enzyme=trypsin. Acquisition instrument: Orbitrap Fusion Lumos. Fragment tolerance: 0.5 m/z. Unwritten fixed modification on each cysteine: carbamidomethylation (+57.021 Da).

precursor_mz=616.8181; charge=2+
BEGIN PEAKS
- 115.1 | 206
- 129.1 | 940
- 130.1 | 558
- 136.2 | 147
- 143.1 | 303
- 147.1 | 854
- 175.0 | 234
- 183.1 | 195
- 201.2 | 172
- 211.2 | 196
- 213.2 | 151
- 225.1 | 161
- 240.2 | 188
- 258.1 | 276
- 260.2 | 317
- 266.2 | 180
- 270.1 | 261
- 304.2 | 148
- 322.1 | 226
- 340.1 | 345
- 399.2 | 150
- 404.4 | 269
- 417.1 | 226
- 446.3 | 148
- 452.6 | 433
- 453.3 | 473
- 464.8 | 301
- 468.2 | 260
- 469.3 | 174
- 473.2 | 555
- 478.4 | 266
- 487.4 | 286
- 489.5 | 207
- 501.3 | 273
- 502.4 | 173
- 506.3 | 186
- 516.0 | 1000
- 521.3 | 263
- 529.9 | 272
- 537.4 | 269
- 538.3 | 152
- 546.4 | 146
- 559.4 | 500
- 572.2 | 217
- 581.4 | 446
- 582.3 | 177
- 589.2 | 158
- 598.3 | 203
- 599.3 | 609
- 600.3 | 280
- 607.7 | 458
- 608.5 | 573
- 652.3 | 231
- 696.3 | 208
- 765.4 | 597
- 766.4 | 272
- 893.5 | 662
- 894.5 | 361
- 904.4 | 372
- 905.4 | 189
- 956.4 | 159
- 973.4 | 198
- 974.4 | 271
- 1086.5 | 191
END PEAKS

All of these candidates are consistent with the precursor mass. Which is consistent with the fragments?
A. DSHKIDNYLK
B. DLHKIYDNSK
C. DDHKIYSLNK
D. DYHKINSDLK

DSHKIDNYLK, option A.

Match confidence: confident
Matched peaks: {"y8^2": 516.0, "y1-H2O": 129.1, "y1": 147.1, "y7": 893.5, "y6": 765.4, "y9^2": 559.4, "precursor-H2O^2": 607.7, "b5": 581.4, "y7 13C": 894.5, "b3": 340.1, "y2": 260.2, "b8^2": 487.4, "y6 13C": 766.4, "y4": 537.4, "b4": 468.2, "a2": 175.0, "y5": 652.3, "b3-H2O": 322.1, "b6": 696.3, "b8": 973.4, "b9": 1086.5, "b5 13C": 582.3, "b8-NH3": 956.4, "imm Y": 136.2}